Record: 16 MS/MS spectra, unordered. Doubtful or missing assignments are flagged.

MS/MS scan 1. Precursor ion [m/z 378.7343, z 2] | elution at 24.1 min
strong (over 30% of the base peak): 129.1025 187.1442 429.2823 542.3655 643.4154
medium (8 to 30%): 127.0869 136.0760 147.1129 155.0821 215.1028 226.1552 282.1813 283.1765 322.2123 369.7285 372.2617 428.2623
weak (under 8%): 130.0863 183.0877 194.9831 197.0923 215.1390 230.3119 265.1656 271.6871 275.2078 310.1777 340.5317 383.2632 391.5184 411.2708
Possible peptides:
1) [Acetyl]-ATIGPKK	99%
Molecular formula: C34H61N9O10
Backbone bonds with an ion: 6 of 6
Measured neutral mass: 755.454 Da
Explained peaks:
- 147.1129: y1
- 275.2078: y2
- 372.2617: y3
- 429.2823: y4
- 542.3655: y5
- 271.6871: y5^2+
- 643.4154: y6
- 322.2123: y6^2+
- 215.1028: b2
- 129.1025: y1-H2O
- 130.0863: y1-NH3
- 411.2708: y4-H2O
- 197.0923: b2-H2O
- 310.1777: b3-H2O
- 369.7285: p-H2O^2+
- 127.0869: internal-GP-CO
- 155.0821: internal-GP
- 187.1442: internal-TI-CO
- 215.1390: internal-TI
- 226.1552: internal-PK
- 283.1765: internal-GPK

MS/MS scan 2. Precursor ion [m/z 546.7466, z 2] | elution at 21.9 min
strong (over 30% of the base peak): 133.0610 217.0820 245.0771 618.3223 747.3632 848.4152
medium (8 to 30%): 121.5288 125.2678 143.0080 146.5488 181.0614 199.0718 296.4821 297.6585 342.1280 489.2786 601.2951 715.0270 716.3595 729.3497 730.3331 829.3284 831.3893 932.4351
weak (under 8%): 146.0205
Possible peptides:
1) DETEERSLN	98%
Molecular formula: C42H69N13O21
Backbone bonds with an ion: 5 of 8
Measured neutral mass: 1091.479 Da
Explained peaks:
- 133.0610: y1
- 489.2786: y4
- 618.3223: y5
- 747.3632: y6
- 848.4152: y7
- 245.0771: b2
- 601.2951: y5-NH3
- 729.3497: y6-H2O
- 730.3331: y6-NH3
- 831.3893: y7-NH3
- 829.3284: b7-H2O
- 217.0820: a2

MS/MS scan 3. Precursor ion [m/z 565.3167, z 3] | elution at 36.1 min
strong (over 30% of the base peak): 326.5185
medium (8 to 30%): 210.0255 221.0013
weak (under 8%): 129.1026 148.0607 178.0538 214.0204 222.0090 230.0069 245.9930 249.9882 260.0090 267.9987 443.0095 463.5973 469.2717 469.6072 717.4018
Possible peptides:
1) DSHKRVQKLNQVLE	60%
Measured neutral mass: 1692.928 Da
Explained peaks:
- 148.0607: y1
- 717.4018: b12^2+

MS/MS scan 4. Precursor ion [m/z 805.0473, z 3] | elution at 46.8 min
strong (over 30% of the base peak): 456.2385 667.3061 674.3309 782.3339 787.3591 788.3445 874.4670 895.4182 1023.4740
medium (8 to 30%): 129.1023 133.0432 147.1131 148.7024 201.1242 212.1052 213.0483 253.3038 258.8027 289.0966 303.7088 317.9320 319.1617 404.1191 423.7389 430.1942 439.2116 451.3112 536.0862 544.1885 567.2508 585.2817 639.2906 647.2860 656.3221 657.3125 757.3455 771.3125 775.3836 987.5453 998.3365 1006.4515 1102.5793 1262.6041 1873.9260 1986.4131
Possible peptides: unidentified
Measured neutral mass: 2412.120 Da

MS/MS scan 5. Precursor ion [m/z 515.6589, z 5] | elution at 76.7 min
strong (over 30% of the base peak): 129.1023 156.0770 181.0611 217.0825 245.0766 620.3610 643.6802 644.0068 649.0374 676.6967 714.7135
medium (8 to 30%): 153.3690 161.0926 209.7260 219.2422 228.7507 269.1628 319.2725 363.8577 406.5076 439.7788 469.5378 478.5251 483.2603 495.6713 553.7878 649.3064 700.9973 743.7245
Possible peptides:
1) DETSNVVDRIEQVHFAAHEKLH	90%
Molecular formula: C111H172N34O37
Backbone bonds with an ion: 8 of 21
Measured neutral mass: 2573.258 Da
Explained peaks:
- 156.0770: y1
- 269.1628: y2
- 363.8577: y9^3+
- 643.6802: y16^3+
- 676.6967: y17^3+
- 714.7135: y18^3+
- 743.7245: y19^3+
- 245.0766: b2
- 217.0825: a2

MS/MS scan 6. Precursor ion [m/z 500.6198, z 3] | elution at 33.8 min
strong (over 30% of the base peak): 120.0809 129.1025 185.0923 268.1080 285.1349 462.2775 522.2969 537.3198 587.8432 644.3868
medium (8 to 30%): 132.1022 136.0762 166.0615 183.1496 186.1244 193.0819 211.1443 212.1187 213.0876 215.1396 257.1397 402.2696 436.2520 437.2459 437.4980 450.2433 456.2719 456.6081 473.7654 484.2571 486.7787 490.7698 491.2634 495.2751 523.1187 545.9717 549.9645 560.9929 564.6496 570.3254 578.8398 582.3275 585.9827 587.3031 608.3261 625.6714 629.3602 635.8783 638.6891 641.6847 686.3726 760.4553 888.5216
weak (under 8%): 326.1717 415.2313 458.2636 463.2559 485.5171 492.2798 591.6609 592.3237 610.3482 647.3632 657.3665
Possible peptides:
1) DPITGKQETKKAAI	99%
Molecular formula: C65H114N18O22
Backbone bonds with an ion: 8 of 13
Measured neutral mass: 1498.838 Da
Explained peaks:
- 132.1022: y1
- 402.2696: y4
- 760.4553: y7
- 888.5216: y8
- 537.3198: y10^2+
- 587.8432: y11^2+
- 644.3868: y12^2+
- 462.2775: y13^3+
- 213.0876: b2
- 326.1717: b3
- 436.2520: y8-NH3^2+
- 578.8398: y11-H2O^2+
- 635.8783: y12-NH3^2+
- 185.0923: a2
- 415.2313: internal-TGKQ

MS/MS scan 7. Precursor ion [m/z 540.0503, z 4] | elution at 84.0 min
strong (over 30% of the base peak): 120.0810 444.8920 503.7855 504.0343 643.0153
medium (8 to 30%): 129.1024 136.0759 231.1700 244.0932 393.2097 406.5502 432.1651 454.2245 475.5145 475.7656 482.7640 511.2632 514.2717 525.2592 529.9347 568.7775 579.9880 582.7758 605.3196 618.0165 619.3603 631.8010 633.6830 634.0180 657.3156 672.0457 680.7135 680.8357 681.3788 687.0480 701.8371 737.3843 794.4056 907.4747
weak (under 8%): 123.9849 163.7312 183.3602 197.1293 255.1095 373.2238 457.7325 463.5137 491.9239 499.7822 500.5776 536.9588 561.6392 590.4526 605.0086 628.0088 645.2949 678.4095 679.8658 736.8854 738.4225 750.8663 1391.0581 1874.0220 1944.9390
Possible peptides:
1) DRC[Carbamidomethyl]PKKEIEELRKMIIV	98%
Molecular formula: C93H165N27O27S2
Backbone bonds with an ion: 9 of 16
Measured neutral mass: 2156.172 Da
Explained peaks:
- 231.1700: y2
- 432.1651: b3
- 657.3156: b5
- 393.2097: b6^2+
- 457.7325: b7^2+
- 514.2717: b8^2+
- 561.6392: b13^3+
- 907.4747: b14^2+
- 605.3196: b14^3+
- 643.0153: b15^3+
- 680.7135: b16^3+
- 255.1095: b2-NH3

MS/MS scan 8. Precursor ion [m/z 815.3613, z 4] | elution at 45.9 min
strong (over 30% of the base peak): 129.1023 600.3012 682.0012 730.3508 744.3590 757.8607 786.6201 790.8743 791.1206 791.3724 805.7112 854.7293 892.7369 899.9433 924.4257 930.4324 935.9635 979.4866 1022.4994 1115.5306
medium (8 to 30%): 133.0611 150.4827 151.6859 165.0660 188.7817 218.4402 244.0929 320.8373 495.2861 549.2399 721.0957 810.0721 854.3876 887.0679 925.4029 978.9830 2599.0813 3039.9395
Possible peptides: unidentified
Measured neutral mass: 3257.416 Da

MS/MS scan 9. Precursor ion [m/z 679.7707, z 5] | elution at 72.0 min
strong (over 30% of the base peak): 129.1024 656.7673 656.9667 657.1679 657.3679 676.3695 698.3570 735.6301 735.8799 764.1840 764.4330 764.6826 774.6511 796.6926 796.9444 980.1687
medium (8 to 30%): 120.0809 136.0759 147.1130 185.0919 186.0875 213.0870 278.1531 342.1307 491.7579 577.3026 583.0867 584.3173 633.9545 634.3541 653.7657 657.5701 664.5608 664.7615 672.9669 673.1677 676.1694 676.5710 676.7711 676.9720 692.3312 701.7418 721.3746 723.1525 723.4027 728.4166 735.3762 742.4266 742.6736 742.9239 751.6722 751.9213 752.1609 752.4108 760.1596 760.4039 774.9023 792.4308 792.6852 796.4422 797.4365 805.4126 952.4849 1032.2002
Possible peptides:
1) DPESGHQERALALKIGRQTKVKFIDGEIMK	90%
Molecular formula: C148H248N44O45S
Backbone bonds with an ion: 9 of 29
Measured neutral mass: 3393.817 Da
Explained peaks:
- 147.1130: y1
- 278.1531: y2
- 577.3026: y5
- 692.3312: y6
- 805.4126: y7
- 952.4849: y8
- 656.7673: y29^5+
- 213.0870: b2
- 342.1307: b3
- 129.1024: y1-H2O
- 185.0919: a2
- 676.1694: p-H2O^5+
- 676.3695: p-NH3^5+
- 120.0809: imm. F
- 656.9667: y29^5+ iso1
- 657.1679: y29^5+ iso2
- 657.3679: y29^5+ iso3
- 676.5710: p-NH3^5+ iso1
- 676.7711: p-NH3^5+ iso2
- 676.9720: p-NH3^5+ iso3

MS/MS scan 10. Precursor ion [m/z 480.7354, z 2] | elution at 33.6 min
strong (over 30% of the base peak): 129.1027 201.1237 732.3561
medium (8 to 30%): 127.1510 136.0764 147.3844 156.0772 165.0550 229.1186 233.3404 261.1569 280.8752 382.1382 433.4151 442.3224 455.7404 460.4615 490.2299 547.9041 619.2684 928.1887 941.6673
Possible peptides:
1) DLLENDNK	95%
Molecular formula: C39H65N11O17
Backbone bonds with an ion: 4 of 7
Measured neutral mass: 959.456 Da
Explained peaks:
- 261.1569: y2
- 490.2299: y4
- 619.2684: y5
- 732.3561: y6
- 229.1186: b2
- 129.1027: y1-H2O
- 201.1237: a2

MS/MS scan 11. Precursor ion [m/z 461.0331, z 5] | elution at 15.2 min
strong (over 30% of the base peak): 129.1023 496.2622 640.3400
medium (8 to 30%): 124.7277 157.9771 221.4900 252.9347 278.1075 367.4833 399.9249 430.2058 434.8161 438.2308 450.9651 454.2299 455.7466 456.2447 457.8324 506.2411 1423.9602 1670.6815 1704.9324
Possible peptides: none found
Measured neutral mass: 2300.129 Da

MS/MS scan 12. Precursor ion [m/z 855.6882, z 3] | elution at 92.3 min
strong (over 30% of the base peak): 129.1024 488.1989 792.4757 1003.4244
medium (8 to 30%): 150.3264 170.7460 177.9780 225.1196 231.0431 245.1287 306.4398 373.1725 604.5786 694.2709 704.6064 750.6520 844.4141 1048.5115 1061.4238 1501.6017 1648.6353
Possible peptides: no confident match
Measured neutral mass: 2564.043 Da

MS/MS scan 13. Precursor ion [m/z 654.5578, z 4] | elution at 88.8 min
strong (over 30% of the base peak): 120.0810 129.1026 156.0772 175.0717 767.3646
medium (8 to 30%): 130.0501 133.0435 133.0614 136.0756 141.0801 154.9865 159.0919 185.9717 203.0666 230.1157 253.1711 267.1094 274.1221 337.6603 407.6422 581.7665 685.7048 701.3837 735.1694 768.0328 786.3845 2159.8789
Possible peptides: no peptide assigned
Measured neutral mass: 2614.202 Da

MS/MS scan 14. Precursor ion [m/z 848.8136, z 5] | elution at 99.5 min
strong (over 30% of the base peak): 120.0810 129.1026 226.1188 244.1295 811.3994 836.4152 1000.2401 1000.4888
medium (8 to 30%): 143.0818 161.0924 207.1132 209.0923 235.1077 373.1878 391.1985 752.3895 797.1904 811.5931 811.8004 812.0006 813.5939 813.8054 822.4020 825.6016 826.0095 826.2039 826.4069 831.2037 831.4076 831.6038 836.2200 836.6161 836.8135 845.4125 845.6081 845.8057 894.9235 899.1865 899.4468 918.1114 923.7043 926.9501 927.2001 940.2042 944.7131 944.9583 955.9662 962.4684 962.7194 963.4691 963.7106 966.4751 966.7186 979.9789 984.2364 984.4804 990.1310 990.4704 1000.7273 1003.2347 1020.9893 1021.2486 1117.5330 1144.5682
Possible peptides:
1) DKFC[Carbamidomethyl]EEDIEM[Oxidation]ILARRTQVIQMESEKGSTFSKASFAAA	50%
2) DKFC[Carbamidomethyl]EEDIEMILARRTQVIQM[Oxidation]ESEKGSTFSKASFAAA	35%
Same sequence; the site is what is uncertain.
Measured neutral mass: 4239.032 Da
Explained peaks (best match):
- 161.0924: y2
- 752.3895: y8
- 899.4468: y9
- 1144.5682: y12
- 244.1295: b2
- 391.1985: b3
- 831.4076: b20^3+
- 918.1114: b22^3+
- 990.1310: b24^3+
- 143.0818: y2-H2O
- 226.1188: b2-H2O
- 373.1878: b3-H2O
- 1117.5330: b18-NH3^2+
- 845.4125: p-NH3^5+
- 120.0810: imm. F
- 845.6081: p-NH3^5+ iso1
- 845.8057: p-NH3^5+ iso2
- 990.4704: b24^3+ iso1

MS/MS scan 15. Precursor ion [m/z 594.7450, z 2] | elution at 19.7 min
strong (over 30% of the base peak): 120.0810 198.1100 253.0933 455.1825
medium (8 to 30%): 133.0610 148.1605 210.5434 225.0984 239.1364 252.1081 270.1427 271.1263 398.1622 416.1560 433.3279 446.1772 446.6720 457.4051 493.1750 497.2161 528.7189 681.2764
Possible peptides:
1) DHYQHNNFN	90%
Molecular formula: C51H65N17O17
Backbone bonds with an ion: 6 of 8
Measured neutral mass: 1187.475 Da
Explained peaks:
- 133.0610: y1
- 253.0933: b2
- 416.1560: b3
- 681.2764: b5
- 398.1622: b6^2+
- 455.1825: b7^2+
- 528.7189: b8^2+
- 446.1772: b7-H2O^2+
- 446.6720: b7-NH3^2+
- 225.0984: a2
- 252.1081: internal-HN
- 120.0810: imm. F

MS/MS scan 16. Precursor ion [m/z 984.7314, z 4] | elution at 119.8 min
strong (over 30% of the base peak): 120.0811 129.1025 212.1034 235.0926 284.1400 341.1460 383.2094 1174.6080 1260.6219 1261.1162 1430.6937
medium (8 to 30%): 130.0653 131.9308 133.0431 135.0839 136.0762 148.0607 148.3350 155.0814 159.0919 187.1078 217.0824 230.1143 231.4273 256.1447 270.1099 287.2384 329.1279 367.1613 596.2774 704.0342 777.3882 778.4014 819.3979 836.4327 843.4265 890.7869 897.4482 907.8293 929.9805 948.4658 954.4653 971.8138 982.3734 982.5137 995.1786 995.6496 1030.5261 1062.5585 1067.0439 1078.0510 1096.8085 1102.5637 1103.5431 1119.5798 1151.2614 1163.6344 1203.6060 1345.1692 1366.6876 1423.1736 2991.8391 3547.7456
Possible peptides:
1) DGPPELLFIHGGHTAKISDFSWNPNEPWVIC[Carbamidomethyl]SVSE	90%
Molecular formula: C179H259N45O54S
Backbone bonds with an ion: 9 of 34
Measured neutral mass: 3934.896 Da
Explained peaks:
- 148.0607: y1
- 235.0926: y2
- 270.1099: b3
- 367.1613: b4
- 1119.5798: b10
- 1067.0439: b20^2+
- 1203.6060: b22^2+
- 1260.6219: b23^2+
- 1430.6937: b26^2+
- 217.0824: y2-H2O
- 341.1460: internal-PNE
- 383.2094: internal-PWV
- 120.0811: imm. F
- 133.0431: imm. C(cam)
- 159.0919: imm. W
- 1261.1162: b23^2+ iso1

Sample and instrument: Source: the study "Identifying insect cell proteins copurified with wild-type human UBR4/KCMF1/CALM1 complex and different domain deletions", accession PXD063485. Taxonomy: Trichoplusia ni. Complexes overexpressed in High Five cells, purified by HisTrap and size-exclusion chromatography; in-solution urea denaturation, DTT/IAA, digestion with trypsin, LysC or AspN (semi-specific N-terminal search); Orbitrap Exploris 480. Recorded for this sample: strain: High Five cells; material: purified recombinant human UBR4/KCMF1/CALM1 complex with copurified insect proteins; extract: HisTrap affinity and size-exclusion purification. Digest: Asp-N. The fragmentation method was HCD, and the measurements were made on Orbitrap Exploris 480.